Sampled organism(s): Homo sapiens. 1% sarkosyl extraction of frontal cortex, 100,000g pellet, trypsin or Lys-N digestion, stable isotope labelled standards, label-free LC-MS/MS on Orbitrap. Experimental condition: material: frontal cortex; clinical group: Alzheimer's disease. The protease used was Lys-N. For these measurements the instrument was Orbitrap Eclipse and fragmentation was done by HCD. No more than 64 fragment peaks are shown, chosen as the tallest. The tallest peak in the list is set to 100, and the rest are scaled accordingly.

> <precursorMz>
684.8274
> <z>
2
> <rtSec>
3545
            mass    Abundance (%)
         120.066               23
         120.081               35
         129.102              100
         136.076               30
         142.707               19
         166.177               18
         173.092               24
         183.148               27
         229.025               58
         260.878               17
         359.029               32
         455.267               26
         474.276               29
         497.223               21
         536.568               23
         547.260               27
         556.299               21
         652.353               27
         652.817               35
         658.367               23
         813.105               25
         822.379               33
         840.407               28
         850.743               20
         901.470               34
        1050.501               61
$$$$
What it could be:
  KDGVM[+15.9949]FQIDQAT	fairly high
Elemental formula: C58H93N15O21S
Error: +0.8 ppm
Share of listed intensity explained: 25%
Bonds covered: 4 of 11
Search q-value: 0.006
Observed mass: 1367.640 Da
Order not shown by the fragments: K1-M5, F6-Q7, I8-D9, Q10-A11
Marked peaks: 120.07 [y1] | 547.26 [b5] | 822.38 [b7] | 1050.50 [b9] | 173.09 [y2-H2O] | 120.08 [immonium F]